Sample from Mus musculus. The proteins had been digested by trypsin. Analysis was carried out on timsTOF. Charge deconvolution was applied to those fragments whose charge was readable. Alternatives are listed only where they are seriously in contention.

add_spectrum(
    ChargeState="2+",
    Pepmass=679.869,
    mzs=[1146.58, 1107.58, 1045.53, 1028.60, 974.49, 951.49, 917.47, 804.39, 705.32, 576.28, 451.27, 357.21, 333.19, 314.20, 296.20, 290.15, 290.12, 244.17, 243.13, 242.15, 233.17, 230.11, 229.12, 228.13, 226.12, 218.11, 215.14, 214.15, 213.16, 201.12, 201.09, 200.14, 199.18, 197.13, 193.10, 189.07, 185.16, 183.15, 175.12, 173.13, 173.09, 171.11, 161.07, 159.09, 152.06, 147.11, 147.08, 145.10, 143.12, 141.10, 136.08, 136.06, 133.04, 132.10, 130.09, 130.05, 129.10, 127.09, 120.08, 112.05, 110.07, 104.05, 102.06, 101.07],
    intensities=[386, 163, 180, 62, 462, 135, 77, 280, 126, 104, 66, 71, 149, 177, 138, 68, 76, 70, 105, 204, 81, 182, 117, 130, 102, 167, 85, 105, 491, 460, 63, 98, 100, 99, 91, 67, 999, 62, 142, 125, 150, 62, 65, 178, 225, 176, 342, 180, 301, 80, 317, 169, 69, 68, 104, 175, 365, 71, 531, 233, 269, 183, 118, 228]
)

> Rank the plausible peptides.
LVTAGIVENEWK (near certain)

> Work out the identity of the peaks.
102.06 is immonium E, 129.10 is y1-H2O, 130.09 is y1-NH3, 147.11 is y1, 159.09 is immonium W, 185.16 is a2, 213.16 is b2, 230.11 is int(TAG), 242.15 is int(AGI), 296.20 is b3-H2O, 314.20 is b3, 333.19 is y2, 576.28 is y4, 705.32 is y5, 804.39 is y6, 917.47 is y7, 974.49 is y8, 1045.53 is y9, 1146.58 is y10